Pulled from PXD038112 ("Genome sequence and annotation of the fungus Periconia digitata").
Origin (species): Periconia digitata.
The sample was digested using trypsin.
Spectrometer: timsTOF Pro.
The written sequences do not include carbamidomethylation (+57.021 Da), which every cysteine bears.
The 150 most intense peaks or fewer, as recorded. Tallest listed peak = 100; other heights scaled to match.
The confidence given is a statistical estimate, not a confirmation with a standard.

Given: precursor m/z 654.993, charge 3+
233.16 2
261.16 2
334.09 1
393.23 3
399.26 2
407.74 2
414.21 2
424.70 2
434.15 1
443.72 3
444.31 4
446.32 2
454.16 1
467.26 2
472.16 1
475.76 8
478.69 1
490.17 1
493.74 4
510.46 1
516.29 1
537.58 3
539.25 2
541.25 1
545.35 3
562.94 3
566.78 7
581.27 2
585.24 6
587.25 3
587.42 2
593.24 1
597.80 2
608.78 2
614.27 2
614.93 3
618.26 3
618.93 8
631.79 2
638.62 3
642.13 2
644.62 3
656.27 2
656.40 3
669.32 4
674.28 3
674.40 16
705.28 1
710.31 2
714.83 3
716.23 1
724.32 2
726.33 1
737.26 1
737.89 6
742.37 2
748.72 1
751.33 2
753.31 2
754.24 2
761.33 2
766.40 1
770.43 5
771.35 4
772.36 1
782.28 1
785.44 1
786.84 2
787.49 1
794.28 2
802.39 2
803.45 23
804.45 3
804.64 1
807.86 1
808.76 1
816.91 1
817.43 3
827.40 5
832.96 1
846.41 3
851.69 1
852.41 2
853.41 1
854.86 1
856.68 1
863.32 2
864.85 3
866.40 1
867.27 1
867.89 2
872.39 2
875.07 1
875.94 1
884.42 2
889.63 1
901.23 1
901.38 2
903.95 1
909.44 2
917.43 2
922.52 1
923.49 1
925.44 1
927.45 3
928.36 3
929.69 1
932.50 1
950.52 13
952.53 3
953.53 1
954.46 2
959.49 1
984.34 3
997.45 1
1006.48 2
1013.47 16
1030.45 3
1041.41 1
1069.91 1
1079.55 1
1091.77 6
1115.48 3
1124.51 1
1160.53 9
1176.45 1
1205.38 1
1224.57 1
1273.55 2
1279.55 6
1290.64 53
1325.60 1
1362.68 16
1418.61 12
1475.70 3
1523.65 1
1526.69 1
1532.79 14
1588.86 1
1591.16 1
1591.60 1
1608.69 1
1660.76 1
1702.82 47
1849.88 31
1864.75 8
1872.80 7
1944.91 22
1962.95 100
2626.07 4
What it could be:
1. LFDIHNSGEFEETILAK (almost certain, 99%)
Formula: C89H135N21O29; Calculated mass: 1961.9735 Da; Bond coverage: 10 of 16; Source protein: 26S proteasome regulatory subunit RPN2 (PDIGIT_LOCUS9031, A0A9W4XLF8); Position in protein: 89-105; Taxon: Periconia digitata; Order not fixed by the main ion series: D3-H5, N6-S7, I14-K17
Annotation:
1962.95  precursor
1702.82  y15
1849.88  y16
803.45  y7
1013.47  b9
674.40  y6
950.52  y8
1418.61  b12
1160.53  b10
475.76  y8++
827.40  b7
669.32  y12++
444.31  y4
804.45  y7 iso1
393.23  y7-H2O++
233.16  a2
884.42  b8
414.21  b7++
751.33  b13-H2O++
399.26  TILA internal
261.16  b2
785.44  y7-H2O
1079.55  y9
932.50  y8-H2O
866.40  b8-H2O
925.44  y16++
807.86  b14-H2O++
Probable second peptide in the scan: ESDTGLAPPHLWDIAADR (3+, m/z 655.31): b5 490.17, b8 771.35, y7 846.41, y8 959.49, y11 1290.64